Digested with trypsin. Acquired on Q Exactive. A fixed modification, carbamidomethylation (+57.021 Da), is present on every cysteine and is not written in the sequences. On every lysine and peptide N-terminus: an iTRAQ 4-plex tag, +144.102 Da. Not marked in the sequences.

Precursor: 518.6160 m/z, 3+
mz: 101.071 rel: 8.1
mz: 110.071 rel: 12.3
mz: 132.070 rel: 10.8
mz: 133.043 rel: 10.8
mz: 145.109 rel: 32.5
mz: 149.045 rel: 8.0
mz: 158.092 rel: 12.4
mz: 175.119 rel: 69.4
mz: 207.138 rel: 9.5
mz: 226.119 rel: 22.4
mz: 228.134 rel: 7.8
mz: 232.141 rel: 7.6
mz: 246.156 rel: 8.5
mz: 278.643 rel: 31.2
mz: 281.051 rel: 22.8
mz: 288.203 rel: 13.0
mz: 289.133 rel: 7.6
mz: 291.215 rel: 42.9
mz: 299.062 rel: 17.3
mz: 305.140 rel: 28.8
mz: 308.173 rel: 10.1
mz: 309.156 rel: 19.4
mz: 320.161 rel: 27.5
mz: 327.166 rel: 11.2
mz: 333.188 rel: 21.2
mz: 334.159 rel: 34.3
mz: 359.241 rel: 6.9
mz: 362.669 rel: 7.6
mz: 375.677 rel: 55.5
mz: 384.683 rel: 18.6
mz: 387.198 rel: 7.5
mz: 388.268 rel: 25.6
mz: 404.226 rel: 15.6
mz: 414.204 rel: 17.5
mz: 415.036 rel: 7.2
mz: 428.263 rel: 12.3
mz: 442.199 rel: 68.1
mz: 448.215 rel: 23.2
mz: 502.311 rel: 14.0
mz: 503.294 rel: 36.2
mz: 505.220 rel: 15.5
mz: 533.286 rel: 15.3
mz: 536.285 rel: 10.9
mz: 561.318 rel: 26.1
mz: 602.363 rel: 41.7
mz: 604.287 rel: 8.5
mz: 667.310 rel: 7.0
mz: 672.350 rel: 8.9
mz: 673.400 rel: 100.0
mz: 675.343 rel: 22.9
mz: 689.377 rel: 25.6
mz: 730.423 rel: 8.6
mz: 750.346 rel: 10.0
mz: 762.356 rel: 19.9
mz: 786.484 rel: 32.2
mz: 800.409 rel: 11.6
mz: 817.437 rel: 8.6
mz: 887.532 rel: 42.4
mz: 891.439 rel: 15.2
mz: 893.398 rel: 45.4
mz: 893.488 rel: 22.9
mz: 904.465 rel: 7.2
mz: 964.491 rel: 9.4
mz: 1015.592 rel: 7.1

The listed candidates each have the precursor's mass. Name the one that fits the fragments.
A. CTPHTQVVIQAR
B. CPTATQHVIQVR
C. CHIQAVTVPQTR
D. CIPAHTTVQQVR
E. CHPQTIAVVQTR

E

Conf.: 99%
Marked peaks:
175.12 y1
404.23 y3
503.29 y4
602.36 y5
673.40 y6
786.48 y7
887.53 y8
1015.59 y9
305.14 b1
442.20 b2
667.31 b4
334.16 b4²⁺
384.68 b5²⁺
158.09 y1-NH3
387.20 y3-NH3
750.35 b5-H2O
375.68 b5-H2O²⁺
414.20 a2
226.12 int PQ
228.13 int VQ
309.16 int PQT-H2O
327.17 int PQT
101.07 imm. Q
110.07 imm. H
133.04 imm. C(cam)
145.11 intact tag